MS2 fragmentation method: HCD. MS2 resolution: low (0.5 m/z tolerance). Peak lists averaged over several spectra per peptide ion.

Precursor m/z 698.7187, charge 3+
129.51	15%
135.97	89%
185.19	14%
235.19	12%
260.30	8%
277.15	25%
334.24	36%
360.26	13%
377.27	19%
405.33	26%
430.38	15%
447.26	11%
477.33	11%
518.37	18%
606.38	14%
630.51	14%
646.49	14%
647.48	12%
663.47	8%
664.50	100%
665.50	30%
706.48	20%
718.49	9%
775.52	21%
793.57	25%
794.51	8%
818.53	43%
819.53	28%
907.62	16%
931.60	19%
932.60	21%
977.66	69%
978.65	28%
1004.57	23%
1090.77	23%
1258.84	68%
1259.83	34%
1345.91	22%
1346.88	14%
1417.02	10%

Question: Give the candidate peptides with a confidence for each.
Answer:
* LYGAIC[Carbamidomethyl]ASPAIALEPHGLLK (0.99)

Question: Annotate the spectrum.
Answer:
664.50	y6
135.97	immonium Y
977.66	y9
1258.84	y12
818.53	b8-H2O
334.24	b3
1259.83	y12 isotope
665.50	y6 isotope
819.53	b8-H2O isotope
978.65	y9 isotope
405.33	b4
793.57	y7
277.15	b2
1090.77	y10
1004.57	b10
1345.91	y13
775.52	y7-H2O
377.27	a4
518.37	b5
430.38	y4
646.49	y6-H2O
1346.88	y13 isotope
1417.02	y14
260.30	y2
794.51	y7 isotope

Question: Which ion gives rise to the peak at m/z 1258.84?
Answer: The peak at m/z 1258.84 is y12: the last 12 residues (PAIALEPHGLLK), charge 1+.